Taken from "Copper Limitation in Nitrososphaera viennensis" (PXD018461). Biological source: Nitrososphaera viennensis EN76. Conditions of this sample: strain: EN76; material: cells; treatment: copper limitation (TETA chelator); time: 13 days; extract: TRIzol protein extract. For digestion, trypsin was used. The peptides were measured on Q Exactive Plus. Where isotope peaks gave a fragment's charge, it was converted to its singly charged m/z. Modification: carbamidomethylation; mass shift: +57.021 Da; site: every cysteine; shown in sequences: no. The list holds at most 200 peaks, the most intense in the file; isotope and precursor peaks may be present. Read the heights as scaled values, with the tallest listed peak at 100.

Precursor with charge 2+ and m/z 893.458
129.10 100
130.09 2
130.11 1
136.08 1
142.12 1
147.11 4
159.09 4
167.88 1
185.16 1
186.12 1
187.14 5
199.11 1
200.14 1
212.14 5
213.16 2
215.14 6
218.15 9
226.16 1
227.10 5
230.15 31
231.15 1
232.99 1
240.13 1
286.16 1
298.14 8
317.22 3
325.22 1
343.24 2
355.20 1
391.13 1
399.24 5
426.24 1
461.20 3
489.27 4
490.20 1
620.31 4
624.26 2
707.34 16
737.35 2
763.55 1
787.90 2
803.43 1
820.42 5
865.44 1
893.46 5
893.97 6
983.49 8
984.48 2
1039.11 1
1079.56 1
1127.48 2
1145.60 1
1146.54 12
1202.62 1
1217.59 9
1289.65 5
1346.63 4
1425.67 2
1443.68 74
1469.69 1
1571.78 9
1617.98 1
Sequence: ITKPEAYYISMGDVAK
Confidence in the match: 0.99
Formula: C81H128N18O25S | Theoretical neutral mass: 1784.9019 Da | Matched intensity: 91% | Organism: Nitrososphaera viennensis | Observed mass: 1784.901 Da | Order not fixed by the main ion series: I1-T2, G12-D13
Peak labels: y1-H2O = 129.10, y1-NH3 = 130.09, y1-H2O isotope = 130.11, immonium Y = 136.08, y1 = 147.11, a2 = 187.14, internal-PE-CO = 199.11, y2-H2O = 200.14, internal-TK-H2O = 212.14, b2 = 215.14, y2 = 218.15, internal-KP = 226.16, internal-PE = 227.10, internal-TK = 230.15, internal-TK isotope = 231.15, internal-PEA = 298.14, y3 = 317.22, b3-H2O = 325.22, b3 = 343.24, internal-KPE = 355.20, internal-SMGD = 391.13, internal-KPEA = 426.24, internal-PEAY = 461.20, y5 = 489.27, y6 = 620.31, internal-PEAYY = 624.26, y7 = 707.34, internal-PEAYYI = 737.35, b7 = 803.43, y8 = 820.42, p++ = 893.46, p++ isotope = 893.97, y9 = 983.49, y10 = 1146.54, y11 = 1217.59, y12 = 1346.63, y13-H2O = 1425.67, y13 = 1443.68, b13 = 1469.69, y14 = 1571.78